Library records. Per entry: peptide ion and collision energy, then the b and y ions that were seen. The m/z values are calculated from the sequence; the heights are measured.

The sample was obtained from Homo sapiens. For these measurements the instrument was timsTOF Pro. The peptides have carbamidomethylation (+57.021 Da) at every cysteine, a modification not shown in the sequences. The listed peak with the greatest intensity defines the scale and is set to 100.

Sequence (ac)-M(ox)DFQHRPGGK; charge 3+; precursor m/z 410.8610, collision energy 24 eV
<pre>
1. (204.134, 37) (y2)
2. (257.658, 28) (y5++)
3. (261.156, 24) (y3)
4. (305.080, 32) (b2)
5. (326.188, 31) (y6++)
6. (358.208, 92) (y4)
7. (390.217, 37) (y7++)
8. (437.187, 68) (b6++)
9. (463.751, 61) (y8++)
10. (514.224, 5) (b8++)
11. (514.310, 100) (y5)
12. (521.265, 56) (y9++)
13. (651.369, 91) (y6)
14. (779.427, 68) (y7)
15. (873.367, 18) (b6)
</pre>

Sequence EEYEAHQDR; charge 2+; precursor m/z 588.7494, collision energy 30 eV
<pre>
1. (259.092, 29) (b2)
2. (290.146, 77) (y2)
3. (418.204, 100) (y3)
4. (422.156, 32) (b3)
5. (555.263, 67) (y4)
6. (626.300, 93) (y5)
7. (755.343, 38) (y6)
8. (918.406, 61) (y7)
9. (1002.380, 66) (b8)
</pre>

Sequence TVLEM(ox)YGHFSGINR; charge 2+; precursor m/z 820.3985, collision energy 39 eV
<pre>
1. (289.162, 48) (y2)
2. (314.207, 77) (b3)
3. (402.246, 27) (y3)
4. (443.250, 25) (b4)
5. (459.267, 55) (y4)
6. (546.299, 38) (y5)
7. (590.285, 100) (b5)
8. (693.368, 18) (y6)
9. (810.370, 36) (b7)
10. (830.427, 25) (y7)
11. (887.448, 53) (y8)
12. (947.429, 22) (b8)
13. (1050.512, 33) (y9)
14. (1094.498, 31) (b9)
15. (1197.547, 17) (y10)
16. (1326.590, 29) (y11)
17. (1439.674, 40) (y12)
</pre>

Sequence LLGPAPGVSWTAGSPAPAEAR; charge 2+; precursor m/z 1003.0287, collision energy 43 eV
<pre>
1. (452.287, 17) (b5)
2. (543.289, 100) (y5)
3. (614.326, 41) (y6)
4. (705.429, 95) (b8)
5. (711.378, 65) (y7)
6. (798.410, 73) (y8)
7. (855.432, 53) (y9)
8. (926.469, 77) (y10)
9. (1027.517, 15) (y11)
10. (1391.732, 45) (b15)
</pre>

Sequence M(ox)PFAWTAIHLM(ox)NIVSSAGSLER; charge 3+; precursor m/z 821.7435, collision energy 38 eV
<pre>
1. (392.164, 58) (b3)
2. (463.201, 49) (b4)
3. (504.278, 11) (y4)
4. (536.258, 94) (b9++)
5. (561.299, 96) (y5)
6. (592.800, 67) (b10++)
7. (632.336, 52) (y6)
8. (649.280, 47) (b5)
9. (666.317, 93) (b11++)
10. (719.368, 83) (y7)
11. (723.339, 52) (b12++)
12. (750.328, 48) (b6)
13. (765.391, 64) (y14++)
14. (779.881, 62) (b13++)
15. (806.400, 100) (y8)
16. (821.365, 10) (b7)
17. (821.933, 27) (y15++)
18. (829.415, 40) (b14++)
19. (857.451, 55) (y16++)
20. (872.931, 61) (b15++)
21. (905.469, 56) (y9)
22. (907.975, 66) (y17++)
23. (934.449, 38) (b8)
24. (1001.015, 61) (y18++)
25. (1018.553, 63) (y10)
26. (1036.533, 28) (y19++)
27. (1110.068, 38) (y20++)
28. (1132.596, 23) (y11)
29. (1158.594, 52) (y21++)
30. (1392.715, 47) (y13)
</pre>

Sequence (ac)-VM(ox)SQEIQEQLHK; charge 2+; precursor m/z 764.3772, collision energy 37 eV
<pre>
1. (284.172, 32) (y2)
2. (376.154, 56) (b3)
3. (504.212, 37) (b4)
4. (525.314, 100) (y4)
5. (633.255, 50) (b5)
6. (654.357, 39) (y5)
7. (746.339, 36) (b6)
8. (782.416, 49) (y6)
9. (895.500, 79) (y7)
10. (1024.542, 36) (y8)
11. (1239.633, 52) (y10)
</pre>

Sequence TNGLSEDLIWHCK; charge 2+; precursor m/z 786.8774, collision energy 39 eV
<pre>
1. (216.098, 75) (b2)
2. (273.119, 76) (b3)
3. (307.143, 27) (y2)
4. (386.203, 96) (b4)
5. (444.202, 100) (y3)
6. (630.282, 69) (y4)
7. (717.305, 38) (b7)
8. (743.366, 29) (y5)
9. (830.389, 30) (b8)
10. (856.450, 33) (y6)
11. (971.477, 34) (y7)
12. (1100.519, 20) (y8)
13. (1129.552, 30) (b10)
14. (1187.551, 38) (y9)
15. (1266.611, 18) (b11)
16. (1300.635, 31) (y10)
</pre>

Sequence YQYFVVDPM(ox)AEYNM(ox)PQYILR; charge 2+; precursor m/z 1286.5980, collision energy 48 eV
<pre>
1. (292.129, 100) (b2)
2. (401.287, 82) (y3)
3. (564.350, 79) (y4)
4. (602.261, 81) (b4)
5. (701.329, 55) (b5)
6. (789.462, 66) (y6)
7. (800.398, 19) (b6)
8. (915.425, 76) (b7)
</pre>

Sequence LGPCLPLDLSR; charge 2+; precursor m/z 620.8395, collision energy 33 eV
<pre>
1. (262.151, 24) (y2)
2. (268.166, 14) (b3)
3. (375.235, 25) (y3)
4. (428.196, 23) (b4)
5. (490.262, 21) (y4)
6. (541.280, 26) (b5)
7. (603.346, 44) (y5)
8. (700.399, 100) (y6)
9. (813.483, 29) (y7)
10. (973.514, 16) (y8)
11. (1070.566, 19) (y9)
12. (1127.588, 36) (y10)
</pre>